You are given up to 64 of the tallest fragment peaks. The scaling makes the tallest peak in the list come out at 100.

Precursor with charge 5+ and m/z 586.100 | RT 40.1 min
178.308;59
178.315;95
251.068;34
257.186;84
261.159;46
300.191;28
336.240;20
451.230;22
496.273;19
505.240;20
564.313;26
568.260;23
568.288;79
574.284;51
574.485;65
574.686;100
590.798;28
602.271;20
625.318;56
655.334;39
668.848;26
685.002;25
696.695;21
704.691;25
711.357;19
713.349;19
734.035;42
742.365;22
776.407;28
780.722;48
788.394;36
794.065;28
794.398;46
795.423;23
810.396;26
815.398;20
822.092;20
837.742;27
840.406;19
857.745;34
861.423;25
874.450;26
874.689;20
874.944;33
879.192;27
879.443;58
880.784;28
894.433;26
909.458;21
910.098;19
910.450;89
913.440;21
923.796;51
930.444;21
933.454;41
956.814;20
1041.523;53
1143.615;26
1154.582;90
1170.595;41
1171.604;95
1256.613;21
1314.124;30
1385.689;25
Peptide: KM[Oxidation]GDHLTNLHRLGGPEAGLGEYLFER - 99%
Calculated mass: 2925.4556 Da; Share of listed intensity explained: 30%; Protein match: Ferritin light chain (FTL, P02792); Protein positions: 144-169; Taxon: Homo sapiens
Interpreted peaks: {"451.230": "y3+", "505.240": "b9-NH3++", "564.313": "y4+", "590.798": "c10++", "602.271": "c5+", "668.848": "c11++", "696.695": "c20+++", "704.691": "z19+++", "711.357": "z5+", "734.035": "b21+++", "788.394": "b22+++", "794.065": "c22+++", "794.398": "c22+++ 13C", "815.398": "c7-H+", "840.406": "z6+", "874.450": "z16++", "874.944": "z16++ 13C", "880.784": "c24+++", "913.440": "y7+", "923.796": "c25+++", "930.444": "c8+", "933.454": "y25+++", "1154.582": "y10+"}

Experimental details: Sample source (organism): Homo sapiens. Peptides were produced with trypsin as the protease. Instrument used: Orbitrap Fusion Lumos. Fragmentation used: EThcD.